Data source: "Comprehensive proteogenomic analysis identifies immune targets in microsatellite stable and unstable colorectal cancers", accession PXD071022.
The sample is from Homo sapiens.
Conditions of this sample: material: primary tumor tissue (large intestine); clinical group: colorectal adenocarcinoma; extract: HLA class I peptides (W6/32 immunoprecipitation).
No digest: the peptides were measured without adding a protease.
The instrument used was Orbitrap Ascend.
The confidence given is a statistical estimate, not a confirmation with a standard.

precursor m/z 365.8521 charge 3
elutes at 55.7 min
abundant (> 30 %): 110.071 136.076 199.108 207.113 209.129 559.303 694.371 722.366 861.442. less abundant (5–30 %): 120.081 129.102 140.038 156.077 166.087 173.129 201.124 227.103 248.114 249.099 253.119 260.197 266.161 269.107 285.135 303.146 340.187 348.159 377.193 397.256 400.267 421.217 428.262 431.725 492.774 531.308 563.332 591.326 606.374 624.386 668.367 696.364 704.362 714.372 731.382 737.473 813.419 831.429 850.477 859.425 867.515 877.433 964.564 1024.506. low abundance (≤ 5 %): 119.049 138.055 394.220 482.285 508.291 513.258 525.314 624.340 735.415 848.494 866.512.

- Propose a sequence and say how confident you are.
  1) AYTRAVMHF: almost certain, 99%

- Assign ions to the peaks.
  imm. H 110.071, imm. F 120.081, imm. Y 136.076, y1 166.087, a2 207.113, y2-H2O 285.135, y2 303.146, internal-YTR 421.217, internal-TRAV 428.262, y7 861.442, y8 1024.506
Likely interfering peptide: MPELVQHKL [z=3] - y2 260.197, y3 397.256, y4 525.314, y5 624.386, y7 866.512